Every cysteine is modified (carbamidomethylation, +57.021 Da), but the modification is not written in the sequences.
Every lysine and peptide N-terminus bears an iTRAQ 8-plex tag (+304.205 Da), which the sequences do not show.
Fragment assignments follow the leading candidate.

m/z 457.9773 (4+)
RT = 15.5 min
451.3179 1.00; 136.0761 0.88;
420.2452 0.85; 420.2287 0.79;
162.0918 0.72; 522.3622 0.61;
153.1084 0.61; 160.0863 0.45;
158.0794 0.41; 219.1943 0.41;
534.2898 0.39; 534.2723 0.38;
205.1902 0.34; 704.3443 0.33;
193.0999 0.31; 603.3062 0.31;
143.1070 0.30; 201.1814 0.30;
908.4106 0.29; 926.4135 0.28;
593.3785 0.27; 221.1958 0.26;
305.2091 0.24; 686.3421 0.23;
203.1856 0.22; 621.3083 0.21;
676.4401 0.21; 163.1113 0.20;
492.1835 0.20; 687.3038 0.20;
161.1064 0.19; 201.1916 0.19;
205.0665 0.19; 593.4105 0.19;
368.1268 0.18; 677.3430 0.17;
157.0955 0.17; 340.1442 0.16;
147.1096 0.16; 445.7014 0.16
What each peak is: 136.0761 [imm. Y] | 368.1268 [internal M[Oxidation]GY] | 420.2452 [b1] | 451.3179 [y1] | 522.3622 [y2] | 534.2898 [b2] | 603.3062 [b3-H2O] | 621.3083 [b3] | 704.3443 [b4-H2O] | 908.4106 [b6-H2O] | 926.4135 [b6]
Top hit: DNSTM[Oxidation]GYM[Oxidation]AAK (prob. 99%)
Mods: oxidation on M5 and oxidation on M8
Formula: C62[13C]14H125N19[15N]2O26S2
Mass error: -8.5 ppm
Intensity explained: 38%
Bonds covered: 6 of 10
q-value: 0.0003
Organism: Felis catus
Order not shown by the fragments: T4-G6, Y7-A9

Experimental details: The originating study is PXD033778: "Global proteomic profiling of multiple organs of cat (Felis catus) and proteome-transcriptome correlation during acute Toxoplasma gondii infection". Sampled organism(s): Felis catus. Recorded for this sample: time: 7 days post-infection. Digest: trypsin. The spectra were recorded on TripleTOF 5600.